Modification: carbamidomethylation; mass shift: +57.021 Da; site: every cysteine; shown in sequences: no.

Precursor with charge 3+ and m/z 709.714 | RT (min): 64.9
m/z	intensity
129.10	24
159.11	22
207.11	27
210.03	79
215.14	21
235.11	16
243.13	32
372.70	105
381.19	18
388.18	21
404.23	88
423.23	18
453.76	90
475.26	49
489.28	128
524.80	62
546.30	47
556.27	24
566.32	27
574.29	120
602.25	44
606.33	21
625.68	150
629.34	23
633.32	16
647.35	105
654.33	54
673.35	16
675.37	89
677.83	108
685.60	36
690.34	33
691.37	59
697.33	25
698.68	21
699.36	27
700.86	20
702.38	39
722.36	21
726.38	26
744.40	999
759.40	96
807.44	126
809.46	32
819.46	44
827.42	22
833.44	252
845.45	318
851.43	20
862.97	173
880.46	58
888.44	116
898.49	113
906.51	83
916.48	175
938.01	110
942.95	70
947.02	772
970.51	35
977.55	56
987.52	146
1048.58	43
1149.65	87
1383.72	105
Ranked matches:
  FSPASGRPGLAVAATPTAAAASR, near certain, 99%
Formula: C92H151N29O29 | Calculated mass: 2126.1232 Da | Cleavages seen: 13 of 22 | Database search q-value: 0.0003 | Protein match: PNPLA domain-containing protein (CHLRE_04g214700v5, A0A2K3DTR7) | Species: Chlamydomonas reinhardtii | Measured neutral mass: 2126.120 Da
Identified fragments: 744.40: y8, 947.02: y21 2+, 845.45: y9, 916.48: y10, 862.97: y19 2+, 987.52: y11, 898.49: y20 2+, 938.01: y21-H2O 2+, 647.35: y7, 1383.72: b15, 372.70: y8 2+, 404.23: y4, 475.26: y5, 546.30: y6, 819.46: y18 2+, 970.51: b10, 207.11: a2, 629.34: y7-H2O, 606.33: b13 2+, 423.23: y9 2+, 235.11: b2

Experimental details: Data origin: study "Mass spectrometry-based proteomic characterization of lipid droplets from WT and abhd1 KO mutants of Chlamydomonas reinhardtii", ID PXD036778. Sample from Chlamydomonas reinhardtii. Proteins were digested with trypsin. Spectra from Q Exactive HF.